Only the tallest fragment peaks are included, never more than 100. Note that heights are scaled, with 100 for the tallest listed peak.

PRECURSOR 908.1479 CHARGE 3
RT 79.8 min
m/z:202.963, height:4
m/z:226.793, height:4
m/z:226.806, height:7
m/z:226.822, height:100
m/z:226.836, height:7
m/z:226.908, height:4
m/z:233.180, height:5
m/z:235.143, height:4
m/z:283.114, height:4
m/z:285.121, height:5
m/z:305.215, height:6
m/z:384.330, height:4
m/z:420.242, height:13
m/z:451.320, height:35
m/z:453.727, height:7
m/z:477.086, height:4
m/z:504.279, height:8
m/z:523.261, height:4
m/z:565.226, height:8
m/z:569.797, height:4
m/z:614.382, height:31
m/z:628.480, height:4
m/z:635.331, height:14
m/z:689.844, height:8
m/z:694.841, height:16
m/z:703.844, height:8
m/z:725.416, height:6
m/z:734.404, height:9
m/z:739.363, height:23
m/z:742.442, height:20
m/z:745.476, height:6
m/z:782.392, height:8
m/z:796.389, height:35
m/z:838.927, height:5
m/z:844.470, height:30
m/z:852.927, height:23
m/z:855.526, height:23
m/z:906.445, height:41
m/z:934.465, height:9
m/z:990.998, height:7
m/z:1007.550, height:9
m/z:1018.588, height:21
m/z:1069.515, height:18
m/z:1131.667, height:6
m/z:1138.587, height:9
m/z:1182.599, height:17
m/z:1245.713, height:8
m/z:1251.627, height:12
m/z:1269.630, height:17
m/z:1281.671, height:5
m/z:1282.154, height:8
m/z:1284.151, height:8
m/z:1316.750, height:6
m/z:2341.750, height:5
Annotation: y1 451.320, y2 614.382, y3 742.442, y4 855.526, y5 1018.588, y6 1131.667, y7 1245.713, y8 1316.750, b1 420.242, b3 635.331, b4 734.404, b6 906.445, b7 1069.515, b8 1182.599, b9 1269.630, b10++ 703.844, b11++ 739.363, b12++ 796.389, b13++ 852.927, b14++ 934.465, b15++ 990.998, y3-NH3 725.416, b9-H2O 1251.627, b10-H2O++ 694.841, int. NLYL 504.279, whole tag 305.215
Candidate sequences: {"(tmtpro)-DSQVGDYLSHANLYLQYK(tmtpro)": "99%"}
Modifications: a TMTpro tag on the N-terminus and a TMTpro tag on K18
Formula: C111[13C]14H190N26[15N]4O37
Calculated monoisotopic mass: 2721.4259 Da
Precursor mass error: -1.5 ppm
Intensity explained: 61%
Source protein: AsmA-like C-terminal domain-containing protein (Bd2199, Q6ML23)
Species: Bdellovibrio bacteriovorus
Order taken from the database: S2-Q3, G5-D6

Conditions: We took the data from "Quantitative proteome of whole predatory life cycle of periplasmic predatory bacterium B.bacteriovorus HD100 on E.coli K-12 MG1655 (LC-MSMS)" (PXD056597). Sample species: Bdellovibrio bacteriovorus HD100. Experimental condition: strain: HD100 and K-12 MG1655; material: cell pellet; genotype: wild type; medium: Ca/HEPES buffer. The digest was prepared with trypsin. The spectra were recorded on Orbitrap Fusion Lumos.